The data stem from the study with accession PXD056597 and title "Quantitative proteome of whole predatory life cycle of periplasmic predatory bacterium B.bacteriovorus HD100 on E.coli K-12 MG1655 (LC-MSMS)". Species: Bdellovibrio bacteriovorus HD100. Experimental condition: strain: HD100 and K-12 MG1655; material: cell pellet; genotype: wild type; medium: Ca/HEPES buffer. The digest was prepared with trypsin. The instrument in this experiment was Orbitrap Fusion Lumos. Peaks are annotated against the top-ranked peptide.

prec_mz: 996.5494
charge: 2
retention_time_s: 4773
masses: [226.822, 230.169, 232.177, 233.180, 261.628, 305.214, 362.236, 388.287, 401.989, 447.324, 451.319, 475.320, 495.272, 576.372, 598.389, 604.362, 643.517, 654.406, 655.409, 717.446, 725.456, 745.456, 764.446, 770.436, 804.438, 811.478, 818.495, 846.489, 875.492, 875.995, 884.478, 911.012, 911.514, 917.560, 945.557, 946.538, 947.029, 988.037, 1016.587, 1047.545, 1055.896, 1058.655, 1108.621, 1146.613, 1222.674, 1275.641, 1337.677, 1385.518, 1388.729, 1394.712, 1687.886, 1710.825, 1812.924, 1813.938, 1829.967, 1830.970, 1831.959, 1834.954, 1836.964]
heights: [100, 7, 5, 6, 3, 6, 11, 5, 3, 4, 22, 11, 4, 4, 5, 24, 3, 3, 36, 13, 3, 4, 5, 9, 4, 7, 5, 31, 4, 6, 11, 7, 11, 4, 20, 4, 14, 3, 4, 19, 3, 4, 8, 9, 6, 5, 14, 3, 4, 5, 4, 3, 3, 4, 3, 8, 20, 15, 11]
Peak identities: y1 = 451.319 | y2 = 598.389 | y3 = 655.409 | y4 = 770.436 | y5 = 884.478 | y6 = 1047.545 | y7 = 1146.613 | y9 = 1388.729 | b1 = 362.236 | b2 = 475.320 | b3 = 604.362 | b4 = 717.446 | b5 = 846.489 | b6 = 945.557 | b7 = 1108.621 | b8 = 1222.674 | b10 = 1394.712 | a2 = 447.324 | a3 = 576.372 | a5 = 818.495 | a6 = 917.560 | p-NH3 2+ = 988.037 | intact tag = 305.214
Best hit: [TMTpro]-GLELEVYNDGFK[TMTpro]
Confidence: 99%
Formula: C79[13C]14H144N16[15N]4O27 | Theoretical neutral mass: 1991.0861 Da | Bonds covered: 11 of 11 | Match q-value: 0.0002 | Residues whose order the peaks leave open: none